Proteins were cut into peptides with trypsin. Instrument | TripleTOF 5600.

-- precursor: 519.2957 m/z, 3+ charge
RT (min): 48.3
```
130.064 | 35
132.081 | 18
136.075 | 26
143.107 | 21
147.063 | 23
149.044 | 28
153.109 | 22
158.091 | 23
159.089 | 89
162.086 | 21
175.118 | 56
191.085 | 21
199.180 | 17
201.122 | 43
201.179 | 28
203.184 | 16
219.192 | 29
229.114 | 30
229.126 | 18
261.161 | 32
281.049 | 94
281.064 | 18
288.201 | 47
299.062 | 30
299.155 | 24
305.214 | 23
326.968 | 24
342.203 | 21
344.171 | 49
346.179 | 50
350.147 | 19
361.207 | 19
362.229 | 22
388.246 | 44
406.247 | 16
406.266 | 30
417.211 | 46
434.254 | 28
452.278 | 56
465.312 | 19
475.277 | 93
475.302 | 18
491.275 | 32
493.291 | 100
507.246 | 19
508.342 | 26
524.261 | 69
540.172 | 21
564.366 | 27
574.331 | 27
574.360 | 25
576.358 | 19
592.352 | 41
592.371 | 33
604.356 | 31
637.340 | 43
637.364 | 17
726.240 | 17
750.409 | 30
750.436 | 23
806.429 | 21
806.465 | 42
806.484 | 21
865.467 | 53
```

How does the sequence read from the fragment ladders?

Converting the precursor at m/z 519.2957 (3+) to neutral mass gives 1554.865 Da.

Starting from water plus a proton (19.018), the y series reads from the C-terminus:
y1 175.118: +156.100 = R
y3 524.261: +349.143 = a mass that would fit W + Y
y4 637.340: +113.079 = L/I
y5 750.436: +113.096 = L/I
y6 865.467: +115.031 = D
Beyond the last y ion, up to the whole peptide (MH+): 690.41 = a gap (residues unknown)

b series, reading in from the N-terminus, initial value a proton (1.007):
b1 406.266: +405.259 = T with the terminal +304.21
b2 493.291: +87.025 = S
b3 592.352: +99.061 = V
b5 806.465: +214.113 = a mass that would fit D + V, or L/I + T

Given the precursor mass, the b ion at 592.352 and the y ion at 865.467 break bonds that are 99.06 apart: V

These singly charged ions give only part of the sequence: (itraq8)-TSVVDLL[349.143]R. Read L as L or I.

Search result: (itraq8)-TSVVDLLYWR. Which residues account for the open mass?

Gap 349.143 -> YW (349.143)
Whole peptide: calculated 1554.871 Da, measured 1554.865.

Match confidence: 0.99
What each peak is:
m/z 175.12: y_1
m/z 524.26: y_3
m/z 637.34: y_4
m/z 750.44: y_5
m/z 865.47: y_6
m/z 406.27: b_1
m/z 493.29: b_2
m/z 592.35: b_3
m/z 806.47: b_5
m/z 158.09: y_1-NH3
m/z 344.17: y_2-NH3
m/z 475.28: b_2-H2O
m/z 574.36: b_3-H2O
m/z 564.37: a_3
m/z 342.20: int. DLL
m/z 136.08: imm Y
m/z 159.09: imm W
m/z 305.21: tag ion